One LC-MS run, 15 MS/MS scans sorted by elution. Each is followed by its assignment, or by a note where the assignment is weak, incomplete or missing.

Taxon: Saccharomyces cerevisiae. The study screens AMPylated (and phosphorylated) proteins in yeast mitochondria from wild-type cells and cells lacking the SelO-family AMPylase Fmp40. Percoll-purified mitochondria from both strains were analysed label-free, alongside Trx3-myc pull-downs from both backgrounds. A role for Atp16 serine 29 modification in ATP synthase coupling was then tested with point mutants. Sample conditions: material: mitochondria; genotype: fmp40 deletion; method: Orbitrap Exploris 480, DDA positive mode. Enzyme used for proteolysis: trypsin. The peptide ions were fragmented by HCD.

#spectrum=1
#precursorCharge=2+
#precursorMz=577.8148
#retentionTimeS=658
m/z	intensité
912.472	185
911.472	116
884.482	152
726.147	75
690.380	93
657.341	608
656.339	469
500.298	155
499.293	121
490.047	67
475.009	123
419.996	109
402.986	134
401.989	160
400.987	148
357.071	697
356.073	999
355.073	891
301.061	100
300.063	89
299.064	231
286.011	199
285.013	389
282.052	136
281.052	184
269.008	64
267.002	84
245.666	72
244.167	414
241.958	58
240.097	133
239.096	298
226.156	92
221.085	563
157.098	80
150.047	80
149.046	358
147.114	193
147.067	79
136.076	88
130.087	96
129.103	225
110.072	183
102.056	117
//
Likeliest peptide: SRSPLDPSAPK
Posterior probability: 0.90
Mods: none; Calculated monoisotopic mass: 1153.6091 Da; Intensity explained: 17%; Measured neutral mass: 1153.615 Da
Fragment ions: {"y(1)-H2O": 129.103, "y(1)-NH3": 130.087, "y(1)": 147.114, "y(2)-H2O": 226.156, "y(2)": 244.167, "y(5)": 499.293, "b(6)": 656.339, "b(9)": 911.472}

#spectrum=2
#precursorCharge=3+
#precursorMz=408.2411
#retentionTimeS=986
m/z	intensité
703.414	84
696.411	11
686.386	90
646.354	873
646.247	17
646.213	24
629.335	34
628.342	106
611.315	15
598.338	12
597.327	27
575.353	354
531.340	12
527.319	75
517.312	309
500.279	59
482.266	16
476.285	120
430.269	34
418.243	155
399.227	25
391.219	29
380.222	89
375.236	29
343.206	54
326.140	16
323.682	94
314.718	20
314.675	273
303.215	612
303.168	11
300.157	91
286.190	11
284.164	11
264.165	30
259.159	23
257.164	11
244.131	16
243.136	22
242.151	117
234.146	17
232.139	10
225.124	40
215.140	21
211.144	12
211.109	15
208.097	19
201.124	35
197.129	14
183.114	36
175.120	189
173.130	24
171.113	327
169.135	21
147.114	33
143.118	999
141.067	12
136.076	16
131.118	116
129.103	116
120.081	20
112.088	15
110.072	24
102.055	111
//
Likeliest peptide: KELEPVPPVSK
Posterior probability: 0.90
Mods: none; Calculated monoisotopic mass: 1221.6969 Da; Intensity explained: 8%; Measured neutral mass: 1221.701 Da
Fragment ions: {"immonium E": 102.055, "y(1)-H2O": 129.103, "y(1)": 147.114, "y(2)": 234.146, "y(5)++": 264.165, "y(4)": 430.269, "b(4)-H2O": 482.266, "b(4)": 500.279, "y(5)": 527.319, "b(5)": 597.327}

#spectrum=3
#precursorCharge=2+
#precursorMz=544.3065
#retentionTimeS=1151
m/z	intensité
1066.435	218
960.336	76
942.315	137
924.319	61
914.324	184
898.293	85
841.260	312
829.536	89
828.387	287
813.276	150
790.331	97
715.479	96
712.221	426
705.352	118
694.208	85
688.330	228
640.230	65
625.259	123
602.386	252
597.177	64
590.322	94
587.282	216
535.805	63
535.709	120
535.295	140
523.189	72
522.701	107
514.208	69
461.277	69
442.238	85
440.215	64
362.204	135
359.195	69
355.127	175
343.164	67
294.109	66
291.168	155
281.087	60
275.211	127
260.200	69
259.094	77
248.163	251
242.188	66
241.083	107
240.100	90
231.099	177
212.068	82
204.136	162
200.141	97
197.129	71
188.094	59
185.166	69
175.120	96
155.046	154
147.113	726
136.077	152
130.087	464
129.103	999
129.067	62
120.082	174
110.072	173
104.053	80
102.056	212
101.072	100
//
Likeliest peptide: EENIDVLKK
Posterior probability: 0.99
Mods: none; Calculated monoisotopic mass: 1086.5921 Da; Intensity explained: 37%; Measured neutral mass: 1086.598 Da
Fragment ions: {"a(1)": 102.056, "y(1)-H2O": 129.103, "y(1)-NH3": 130.087, "y(1)": 147.113, "a(2)": 231.099, "b(2)-H2O": 241.083, "b(2)": 259.094, "y(2)": 275.211, "NID internal": 343.164, "b(3)-H2O": 355.127, "prec-H2O++": 535.295, "y(5)": 602.386, "y(6)": 715.479}

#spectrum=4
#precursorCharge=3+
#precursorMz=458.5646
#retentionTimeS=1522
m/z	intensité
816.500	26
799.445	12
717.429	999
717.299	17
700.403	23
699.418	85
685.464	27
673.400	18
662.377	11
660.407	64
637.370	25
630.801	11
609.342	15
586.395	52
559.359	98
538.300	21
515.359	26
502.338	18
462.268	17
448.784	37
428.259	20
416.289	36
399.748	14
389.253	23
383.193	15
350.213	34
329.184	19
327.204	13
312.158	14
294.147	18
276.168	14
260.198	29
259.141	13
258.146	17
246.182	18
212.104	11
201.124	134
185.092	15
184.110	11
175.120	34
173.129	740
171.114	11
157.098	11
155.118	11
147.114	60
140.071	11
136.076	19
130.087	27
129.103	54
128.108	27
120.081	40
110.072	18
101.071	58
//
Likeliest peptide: IGDSAMHSLDTVK
Posterior probability: 0.90
Mods: none; Calculated monoisotopic mass: 1372.6657 Da; Intensity explained: 7%; Measured neutral mass: 1372.672 Da
Fragment ions: {"immonium H": 110.072, "y(1)-H2O": 129.103, "y(1)-NH3": 130.087, "y(1)": 147.114, "b(2)": 171.114, "y(2)": 246.182, "a(3)": 258.146, "y(12)++": 630.801, "y(6)": 662.377}

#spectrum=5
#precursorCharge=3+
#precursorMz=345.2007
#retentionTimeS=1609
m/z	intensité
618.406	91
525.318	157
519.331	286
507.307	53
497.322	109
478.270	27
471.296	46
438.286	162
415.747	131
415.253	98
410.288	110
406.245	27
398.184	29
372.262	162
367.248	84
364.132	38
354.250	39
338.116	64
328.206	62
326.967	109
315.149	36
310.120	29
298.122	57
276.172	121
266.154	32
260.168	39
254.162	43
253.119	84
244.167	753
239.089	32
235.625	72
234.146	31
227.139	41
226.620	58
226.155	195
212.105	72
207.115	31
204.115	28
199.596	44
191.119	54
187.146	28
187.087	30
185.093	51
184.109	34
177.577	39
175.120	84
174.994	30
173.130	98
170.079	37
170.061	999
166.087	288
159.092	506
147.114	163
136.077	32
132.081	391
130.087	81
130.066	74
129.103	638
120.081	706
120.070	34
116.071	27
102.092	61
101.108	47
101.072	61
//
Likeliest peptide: WQTVFKPK
Posterior probability: 0.99
Mods: none; Calculated monoisotopic mass: 1032.5757 Da; Intensity explained: 50%; Measured neutral mass: 1032.580 Da
Fragment ions: {"immonium Q": 101.072, "immonium K": 101.108, "immonium F": 120.081, "y(1)-H2O": 129.103, "y(1)-NH3": 130.087, "y(1)": 147.114, "immonium W": 159.092, "y(2)-H2O": 226.155, "y(2)-NH3": 227.139, "y(2)": 244.167, "y(4)++": 260.168, "b(2)-NH3": 298.122, "b(2)": 315.149, "y(3)-H2O": 354.250, "y(3)": 372.262, "b(3)-H2O": 398.184, "y(7)-H2O++": 415.253, "y(7)-NH3++": 415.747, "y(4)": 519.331, "y(5)": 618.406}

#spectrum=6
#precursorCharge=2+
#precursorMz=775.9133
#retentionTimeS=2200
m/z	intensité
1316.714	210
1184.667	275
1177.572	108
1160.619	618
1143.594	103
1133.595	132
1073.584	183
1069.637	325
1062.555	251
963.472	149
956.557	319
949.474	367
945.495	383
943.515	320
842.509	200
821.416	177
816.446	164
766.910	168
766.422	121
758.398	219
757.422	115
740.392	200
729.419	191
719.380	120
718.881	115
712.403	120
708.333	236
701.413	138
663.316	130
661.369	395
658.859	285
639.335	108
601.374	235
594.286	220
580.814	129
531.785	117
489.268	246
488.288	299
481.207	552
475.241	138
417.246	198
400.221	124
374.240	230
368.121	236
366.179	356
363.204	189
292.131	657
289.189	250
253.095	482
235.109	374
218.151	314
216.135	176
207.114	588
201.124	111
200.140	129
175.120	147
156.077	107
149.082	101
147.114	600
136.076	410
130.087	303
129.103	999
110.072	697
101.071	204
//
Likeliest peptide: AYGVSKEDLVDNLK
Posterior probability: 0.99
Mods: none; Calculated monoisotopic mass: 1549.7988 Da; Intensity explained: 46%; Measured neutral mass: 1549.812 Da
Fragment ions: {"y(1)-H2O": 129.103, "y(1)-NH3": 130.087, "immonium Y": 136.076, "y(1)": 147.114, "a(2)": 207.114, "b(2)": 235.109, "b(3)": 292.131, "y(3)": 374.240, "y(7)-NH3++": 400.221, "y(4)": 489.268, "b(10)++": 531.785, "y(10)++": 580.814, "y(12)++": 658.859, "y(6)": 701.413, "y(13)++": 740.392, "prec-H2O++": 766.910, "y(7)": 816.446, "y(8)": 945.495, "b(9)": 963.472, "b(10)": 1062.555, "y(9)": 1073.584, "y(10)-NH3": 1143.594, "y(10)": 1160.619, "b(11)": 1177.572, "y(12)": 1316.714}

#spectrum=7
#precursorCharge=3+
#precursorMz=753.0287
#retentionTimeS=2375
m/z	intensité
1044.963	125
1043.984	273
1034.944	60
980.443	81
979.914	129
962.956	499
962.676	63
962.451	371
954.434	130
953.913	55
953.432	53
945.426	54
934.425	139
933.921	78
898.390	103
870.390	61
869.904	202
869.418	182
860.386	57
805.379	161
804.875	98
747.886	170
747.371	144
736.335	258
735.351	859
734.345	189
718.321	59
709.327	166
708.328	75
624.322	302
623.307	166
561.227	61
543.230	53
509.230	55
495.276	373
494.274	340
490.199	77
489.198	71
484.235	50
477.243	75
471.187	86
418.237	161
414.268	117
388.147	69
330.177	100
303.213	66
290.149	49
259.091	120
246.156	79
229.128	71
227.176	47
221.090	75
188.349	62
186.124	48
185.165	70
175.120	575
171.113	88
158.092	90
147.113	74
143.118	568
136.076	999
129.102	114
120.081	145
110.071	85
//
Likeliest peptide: GIYGEEDYILHYDRDDRK
Posterior probability: 0.99
Mods: none; Calculated monoisotopic mass: 2256.0447 Da; Intensity explained: 39%; Measured neutral mass: 2256.064 Da
Fragment ions: {"immonium H": 110.071, "y(1)-H2O": 129.102, "immonium Y": 136.076, "a(2)": 143.118, "y(1)": 147.113, "b(2)": 171.113, "y(2)": 303.213, "y(3)": 418.237, "y(7)++": 484.235, "b(12)-H2O++": 718.321, "y(11)++": 747.371, "y(13)++": 869.418, "y(14)++": 933.921, "y(14)++ 13C": 934.425, "y(15)-H2O++": 953.432, "y(15)-NH3++": 953.913, "y(15)++": 962.451, "y(15)++ 13C": 962.956, "y(16)++": 1043.984}

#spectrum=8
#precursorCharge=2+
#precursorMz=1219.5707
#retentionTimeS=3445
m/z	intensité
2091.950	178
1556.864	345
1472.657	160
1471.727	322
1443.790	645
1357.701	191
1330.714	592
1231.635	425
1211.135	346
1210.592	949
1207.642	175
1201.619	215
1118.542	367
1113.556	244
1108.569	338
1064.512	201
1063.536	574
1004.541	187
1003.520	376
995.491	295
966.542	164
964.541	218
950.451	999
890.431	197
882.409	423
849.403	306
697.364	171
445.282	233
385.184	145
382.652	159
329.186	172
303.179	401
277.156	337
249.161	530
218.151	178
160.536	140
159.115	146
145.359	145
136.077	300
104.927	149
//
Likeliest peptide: YIVDTNNM[Oxidation]NFFITSDSDVQAK
Posterior probability: 0.90
Mods: oxidation on M8; Calculated monoisotopic mass: 2437.1108 Da; Intensity explained: 39%; Measured neutral mass: 2437.127 Da
Fragment ions: {"immonium Y": 136.077, "y(2)": 218.151, "a(2)": 249.161, "b(2)": 277.156, "y(3)-NH3": 329.186, "y(4)": 445.282, "y(8)": 849.403, "y(9)": 950.451, "y(10)": 1063.536, "y(11)": 1210.592, "y(13)": 1471.727}

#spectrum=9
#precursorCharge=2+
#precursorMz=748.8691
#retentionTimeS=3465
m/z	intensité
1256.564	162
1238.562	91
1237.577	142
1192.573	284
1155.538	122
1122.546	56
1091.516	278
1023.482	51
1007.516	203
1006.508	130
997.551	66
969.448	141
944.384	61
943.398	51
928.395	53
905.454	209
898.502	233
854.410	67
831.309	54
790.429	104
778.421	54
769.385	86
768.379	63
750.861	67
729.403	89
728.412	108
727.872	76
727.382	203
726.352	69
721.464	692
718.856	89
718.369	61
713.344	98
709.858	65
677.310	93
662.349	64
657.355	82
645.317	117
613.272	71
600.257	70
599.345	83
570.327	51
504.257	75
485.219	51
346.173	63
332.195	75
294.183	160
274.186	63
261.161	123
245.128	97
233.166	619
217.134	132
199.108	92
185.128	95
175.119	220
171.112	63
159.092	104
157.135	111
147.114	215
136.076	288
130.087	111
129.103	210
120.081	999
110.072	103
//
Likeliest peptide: FIDDPMHAYIFK
Posterior probability: 0.99
Mods: none; Calculated monoisotopic mass: 1495.7170 Da; Intensity explained: 36%; Measured neutral mass: 1495.724 Da
Fragment ions: {"immonium H": 110.072, "immonium F": 120.081, "y(1)-H2O": 129.103, "y(1)-NH3": 130.087, "immonium Y": 136.076, "y(1)": 147.114, "a(2)": 233.166, "b(2)": 261.161, "y(2)": 294.183, "y(4)": 570.327, "PMHAY internal": 600.257, "PMHAYI internal": 713.344, "y(6)": 778.421, "y(8)": 1006.508}

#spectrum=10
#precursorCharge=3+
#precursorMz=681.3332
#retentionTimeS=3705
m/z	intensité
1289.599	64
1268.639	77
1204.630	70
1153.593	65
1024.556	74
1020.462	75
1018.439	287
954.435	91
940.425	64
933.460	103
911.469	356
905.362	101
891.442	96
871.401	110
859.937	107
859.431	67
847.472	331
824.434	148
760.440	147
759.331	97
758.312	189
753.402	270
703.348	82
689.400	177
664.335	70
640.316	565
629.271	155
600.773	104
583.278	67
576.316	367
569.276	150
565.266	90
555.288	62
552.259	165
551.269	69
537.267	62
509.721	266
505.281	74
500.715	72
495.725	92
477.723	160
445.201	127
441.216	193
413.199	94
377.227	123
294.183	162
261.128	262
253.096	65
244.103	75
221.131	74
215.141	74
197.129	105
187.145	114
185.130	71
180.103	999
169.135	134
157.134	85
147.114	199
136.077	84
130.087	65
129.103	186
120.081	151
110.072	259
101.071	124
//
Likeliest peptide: IM[Oxidation]TFQHDEISAIAQM[Oxidation]FK
Posterior probability: 0.99
Mods: oxidation on M2 and oxidation on M15; Calculated monoisotopic mass: 2040.9649 Da; Intensity explained: 66%; Measured neutral mass: 2040.978 Da
Fragment ions: {"immonium Q": 101.071, "immonium H": 110.072, "immonium F": 120.081, "y(1)-H2O": 129.103, "y(1)-NH3": 130.087, "y(1)": 147.114, "AI-CO internal": 157.134, "AI internal": 185.130, "b(2)-CH4SO": 197.129, "HD internal": 253.096, "b(2)": 261.128, "y(2)": 294.183, "y(3)": 441.216, "b(7)++": 445.201, "b(8)-H2O++": 500.715, "y(4)-CH4SO": 505.281, "b(8)++": 509.721, "y(4)-H2O": 551.269, "y(4)-NH3": 552.259, "y(4)": 569.276, "y(5)-CH4SO": 576.316, "b(10)-H2O++": 600.773, "y(5)": 640.316, "y(6)-CH4SO": 689.400, "y(12)++": 703.348, "y(6)": 753.402, "y(7)-CH4SO": 760.440, "y(7)": 824.434, "y(8)-CH4SO": 847.472, "y(15)-CH4SO++": 859.431, "y(15)-CH4SO++ 13C": 859.937, "y(15)++": 891.442, "y(8)": 911.469, "b(8)-CH4SO": 954.435, "b(8)": 1018.439, "y(9)": 1024.556, "y(10)": 1153.593, "y(11)-CH4SO": 1204.630, "y(11)": 1268.639, "b(11)": 1289.599}

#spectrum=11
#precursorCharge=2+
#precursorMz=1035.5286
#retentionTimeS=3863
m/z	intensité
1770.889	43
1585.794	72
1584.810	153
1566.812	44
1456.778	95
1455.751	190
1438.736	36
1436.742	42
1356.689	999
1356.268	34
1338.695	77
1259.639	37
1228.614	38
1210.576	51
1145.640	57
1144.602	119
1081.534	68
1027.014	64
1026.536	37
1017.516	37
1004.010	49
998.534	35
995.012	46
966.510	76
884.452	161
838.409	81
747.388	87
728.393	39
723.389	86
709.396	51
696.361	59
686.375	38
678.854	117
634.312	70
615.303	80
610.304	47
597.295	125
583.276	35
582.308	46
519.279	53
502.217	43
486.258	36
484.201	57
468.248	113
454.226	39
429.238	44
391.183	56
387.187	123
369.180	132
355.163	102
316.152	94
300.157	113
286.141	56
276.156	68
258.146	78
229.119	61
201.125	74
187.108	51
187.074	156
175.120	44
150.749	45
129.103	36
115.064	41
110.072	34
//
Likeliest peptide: GELSVEVPDFLHLDKDEK
Posterior probability: 0.99
Mods: none; Calculated monoisotopic mass: 2069.0317 Da; Intensity explained: 74%; Measured neutral mass: 2069.043 Da
Fragment ions: {"immonium H": 110.072, "y(1)-H2O": 129.103, "b(2)": 187.074, "SV internal": 187.108, "LS internal": 201.125, "VE internal": 229.119, "y(2)-H2O": 258.146, "y(2)": 276.156, "b(3)": 300.157, "SVE internal": 316.152, "b(4)-H2O": 369.180, "b(4)": 387.187, "y(3)": 391.183, "ELSV internal": 429.238, "b(5)-H2O": 468.248, "b(5)": 486.258, "y(4)": 519.279, "b(6)-H2O": 597.295, "PDFLH internal": 610.304, "b(6)": 615.303, "y(5)": 634.312, "y(11)++": 678.854, "b(7)-H2O": 696.361, "PDFLHL internal": 723.389, "y(6)": 747.388, "y(7)": 884.452, "prec-H2O++": 1026.536, "prec-NH3++": 1027.014, "y(9)": 1144.602, "y(10)": 1259.639, "y(11)-H2O": 1338.695, "y(11)": 1356.689, "b(13)": 1436.742, "y(12)-NH3": 1438.736, "y(12)": 1455.751, "y(13)": 1584.810, "y(15)": 1770.889}

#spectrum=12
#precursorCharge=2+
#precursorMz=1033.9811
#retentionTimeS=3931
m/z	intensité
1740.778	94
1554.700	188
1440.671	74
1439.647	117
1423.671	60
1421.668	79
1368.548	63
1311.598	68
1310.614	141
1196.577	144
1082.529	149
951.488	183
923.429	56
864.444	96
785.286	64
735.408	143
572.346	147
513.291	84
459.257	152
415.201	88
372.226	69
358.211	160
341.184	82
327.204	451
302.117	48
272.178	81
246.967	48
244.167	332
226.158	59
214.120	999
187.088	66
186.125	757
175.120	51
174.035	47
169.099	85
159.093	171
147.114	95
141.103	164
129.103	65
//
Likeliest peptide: NVLWDENNMSEYLTNPK
Posterior probability: 0.99
Mods: none; Calculated monoisotopic mass: 2065.9415 Da; Intensity explained: 83%; Measured neutral mass: 2065.948 Da
Fragment ions: {"y(1)-H2O": 129.103, "y(1)": 147.114, "immonium W": 159.093, "a(2)": 186.125, "b(2)": 214.120, "y(2)-H2O": 226.158, "y(2)": 244.167, "WD internal": 302.117, "b(3)": 327.204, "y(3)-NH3": 341.184, "y(3)": 358.211, "LWD internal": 415.201, "y(4)": 459.257, "b(4)": 513.291, "y(5)": 572.346, "y(6)": 735.408, "y(7)": 864.444, "y(8)": 951.488, "y(9)": 1082.529, "y(10)": 1196.577, "y(11)": 1310.614, "y(12)-H2O": 1421.668, "y(12)": 1439.647, "y(13)": 1554.700, "y(14)": 1740.778}

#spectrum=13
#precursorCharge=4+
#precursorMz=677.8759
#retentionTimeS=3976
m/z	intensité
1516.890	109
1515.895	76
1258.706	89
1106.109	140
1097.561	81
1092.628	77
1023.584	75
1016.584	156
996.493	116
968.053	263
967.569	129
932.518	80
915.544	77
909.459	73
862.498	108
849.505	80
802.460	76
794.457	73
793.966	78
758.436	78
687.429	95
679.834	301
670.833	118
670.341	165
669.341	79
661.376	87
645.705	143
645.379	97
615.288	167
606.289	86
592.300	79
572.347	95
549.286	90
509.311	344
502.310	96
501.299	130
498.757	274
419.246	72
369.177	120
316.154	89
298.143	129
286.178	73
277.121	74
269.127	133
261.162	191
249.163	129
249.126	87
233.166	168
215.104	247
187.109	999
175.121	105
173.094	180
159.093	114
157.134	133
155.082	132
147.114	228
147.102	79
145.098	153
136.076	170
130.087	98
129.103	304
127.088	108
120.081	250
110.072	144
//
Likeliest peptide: DVTAIFEPLHAPNVIDKYIAPEKK
Posterior probability: 0.60
Measured neutral mass: 2707.474 Da
Fragment ions: {"immonium H": 110.072, "immonium F": 120.081, "y(1)-H2O": 129.103, "y(1)-NH3": 130.087, "immonium Y": 136.076, "y(1)": 147.114, "a(2)": 187.109, "b(2)": 215.104, "TAI internal": 286.178, "b(3)-H2O": 298.143, "b(3)": 316.154, "b(4)-H2O": 369.177, "PLHA internal": 419.246, "y(4)": 501.299, "y(5)": 572.347}

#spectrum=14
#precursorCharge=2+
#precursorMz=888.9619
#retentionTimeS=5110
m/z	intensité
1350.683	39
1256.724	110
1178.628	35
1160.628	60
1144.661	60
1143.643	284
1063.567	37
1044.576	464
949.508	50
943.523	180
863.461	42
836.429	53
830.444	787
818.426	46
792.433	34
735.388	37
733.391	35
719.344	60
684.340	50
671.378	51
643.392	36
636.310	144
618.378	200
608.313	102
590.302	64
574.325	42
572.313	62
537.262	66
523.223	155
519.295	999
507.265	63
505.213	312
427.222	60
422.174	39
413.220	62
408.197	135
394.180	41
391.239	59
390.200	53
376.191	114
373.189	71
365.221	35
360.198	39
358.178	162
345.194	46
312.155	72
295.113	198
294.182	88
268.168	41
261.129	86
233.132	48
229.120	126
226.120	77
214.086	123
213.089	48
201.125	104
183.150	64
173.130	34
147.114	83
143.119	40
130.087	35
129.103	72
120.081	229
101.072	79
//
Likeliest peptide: LSGNDLDLLDFAINEK
Posterior probability: 0.90
Mods: none; Calculated monoisotopic mass: 1775.8941 Da; Intensity explained: 17%; Measured neutral mass: 1775.909 Da
Fragment ions: {"immonium F": 120.081, "y(1)-H2O": 129.103, "y(1)-NH3": 130.087, "y(1)": 147.114, "a(2)": 173.130, "b(2)": 201.125, "y(3)": 390.200, "y(5)": 574.325, "y(7)": 836.429, "y(8)": 949.508, "y(9)-H2O": 1044.576}

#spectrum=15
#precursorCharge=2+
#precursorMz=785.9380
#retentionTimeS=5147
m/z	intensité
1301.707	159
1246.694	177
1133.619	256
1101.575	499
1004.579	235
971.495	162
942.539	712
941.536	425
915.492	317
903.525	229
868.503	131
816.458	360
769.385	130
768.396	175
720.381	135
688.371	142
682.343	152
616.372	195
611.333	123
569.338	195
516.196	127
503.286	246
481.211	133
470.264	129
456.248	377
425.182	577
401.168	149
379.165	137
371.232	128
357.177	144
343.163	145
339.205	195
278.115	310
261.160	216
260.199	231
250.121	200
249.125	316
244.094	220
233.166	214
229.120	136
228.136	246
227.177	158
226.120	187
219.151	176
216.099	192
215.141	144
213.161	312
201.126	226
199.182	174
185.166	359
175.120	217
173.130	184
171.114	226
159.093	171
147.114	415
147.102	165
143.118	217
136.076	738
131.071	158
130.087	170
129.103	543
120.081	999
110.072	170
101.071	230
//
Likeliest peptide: GLVSLWVQEALEAR
Posterior probability: 0.90
Mods: none; Calculated monoisotopic mass: 1569.8515 Da; Intensity explained: 15%; Measured neutral mass: 1569.861 Da
Fragment ions: {"immonium Q": 101.071, "a(2)": 143.118, "immonium W": 159.093, "b(2)": 171.114, "y(1)": 175.120, "b(4)-H2O": 339.205, "y(6)": 688.371, "y(8)": 915.492, "y(9)": 1101.575, "y(11)": 1301.707}